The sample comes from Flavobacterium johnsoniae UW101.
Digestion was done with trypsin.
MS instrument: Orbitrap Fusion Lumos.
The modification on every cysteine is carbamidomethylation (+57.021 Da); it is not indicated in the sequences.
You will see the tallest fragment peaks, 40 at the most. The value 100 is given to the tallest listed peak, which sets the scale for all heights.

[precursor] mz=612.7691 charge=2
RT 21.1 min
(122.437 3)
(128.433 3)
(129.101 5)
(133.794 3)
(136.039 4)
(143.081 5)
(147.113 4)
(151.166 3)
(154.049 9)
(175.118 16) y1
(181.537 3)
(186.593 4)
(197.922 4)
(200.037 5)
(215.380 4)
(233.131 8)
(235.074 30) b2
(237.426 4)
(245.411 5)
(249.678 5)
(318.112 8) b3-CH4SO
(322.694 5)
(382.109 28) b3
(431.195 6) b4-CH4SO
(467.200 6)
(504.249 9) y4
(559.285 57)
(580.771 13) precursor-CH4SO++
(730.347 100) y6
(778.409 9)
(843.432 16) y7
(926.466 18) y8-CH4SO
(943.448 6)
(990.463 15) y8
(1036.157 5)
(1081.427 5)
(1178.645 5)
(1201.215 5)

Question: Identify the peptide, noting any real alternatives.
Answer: SM(ox)M(ox)LPENSQR
How sure: 99%

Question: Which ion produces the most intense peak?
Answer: The peak at m/z 730.347 is the ion y6, which here means the last 6 residues (PENSQR), charge 1+.

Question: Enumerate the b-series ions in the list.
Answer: b2 and b3.

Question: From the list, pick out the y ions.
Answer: y1, y4, y6, y7 and y8.